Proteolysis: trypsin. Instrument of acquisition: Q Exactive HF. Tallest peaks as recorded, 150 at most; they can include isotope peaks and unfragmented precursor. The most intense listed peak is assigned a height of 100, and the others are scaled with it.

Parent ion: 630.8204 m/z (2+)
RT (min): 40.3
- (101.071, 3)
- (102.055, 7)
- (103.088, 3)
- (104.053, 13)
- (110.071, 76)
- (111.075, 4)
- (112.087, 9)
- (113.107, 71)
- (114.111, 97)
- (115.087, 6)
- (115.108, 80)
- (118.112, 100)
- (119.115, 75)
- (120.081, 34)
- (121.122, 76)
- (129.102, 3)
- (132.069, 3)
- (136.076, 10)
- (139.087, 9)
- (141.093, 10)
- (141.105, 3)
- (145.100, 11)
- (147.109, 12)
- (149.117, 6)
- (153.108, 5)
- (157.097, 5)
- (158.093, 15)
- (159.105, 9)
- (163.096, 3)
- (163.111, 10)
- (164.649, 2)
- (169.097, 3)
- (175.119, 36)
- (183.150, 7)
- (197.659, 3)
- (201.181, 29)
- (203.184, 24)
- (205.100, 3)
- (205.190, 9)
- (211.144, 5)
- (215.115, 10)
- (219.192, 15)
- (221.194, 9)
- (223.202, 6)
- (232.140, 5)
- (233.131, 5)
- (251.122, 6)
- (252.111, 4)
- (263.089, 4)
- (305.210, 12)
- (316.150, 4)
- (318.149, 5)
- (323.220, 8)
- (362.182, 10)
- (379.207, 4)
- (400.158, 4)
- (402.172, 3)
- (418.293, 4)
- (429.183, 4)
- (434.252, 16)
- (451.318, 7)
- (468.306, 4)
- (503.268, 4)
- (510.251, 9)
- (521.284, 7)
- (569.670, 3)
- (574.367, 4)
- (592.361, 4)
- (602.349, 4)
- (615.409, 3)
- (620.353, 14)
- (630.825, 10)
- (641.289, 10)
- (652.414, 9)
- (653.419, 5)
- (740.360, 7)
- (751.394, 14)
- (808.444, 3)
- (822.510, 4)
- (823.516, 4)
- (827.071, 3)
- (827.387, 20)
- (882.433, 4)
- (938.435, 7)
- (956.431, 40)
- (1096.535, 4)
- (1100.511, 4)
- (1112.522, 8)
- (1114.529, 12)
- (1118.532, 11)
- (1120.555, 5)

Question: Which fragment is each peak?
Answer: 175.119 (y_1 +R) | 232.140 (y_2 +G) | 379.207 (y_3 +F) | 510.251 (y_4 +M) | 641.289 (y_5 +M) | 740.360 (y_6 +V) | 827.387 (y_7 +S) | 434.252 (b_1 +[iTRAQ8plex]-E) | 521.284 (b_2 +S) | 620.353 (b_3 +V) | 751.394 (b_4 +M) | 882.433 (b_5 +M) | 158.093 (y_1-NH3) | 215.115 (y_2-NH3) | 362.182 (y_3-NH3) | 602.349 (b_3-H2O) | 592.361 (a_3) | 630.825 (prec 2+) | 318.149 (internal SVM) | 102.055 (E immonium) | 104.053 (M immonium) | 112.087 (R-NH3 immonium) | 305.210 (intact tag) | 113.107 (reporter) | 114.111 (reporter) | 115.108 (reporter) | 118.112 (reporter) | 119.115 (reporter) | 121.122 (reporter)

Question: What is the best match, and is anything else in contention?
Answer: [iTRAQ8plex]-ESVMMFGR (confident)

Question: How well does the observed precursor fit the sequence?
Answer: Taking 630.8227 as the calculated m/z, the error equals -3.7 ppm.

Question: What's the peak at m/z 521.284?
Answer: The m/z 521.284 peak is b_2, meaning the first 2 residues (ES), charge 1+.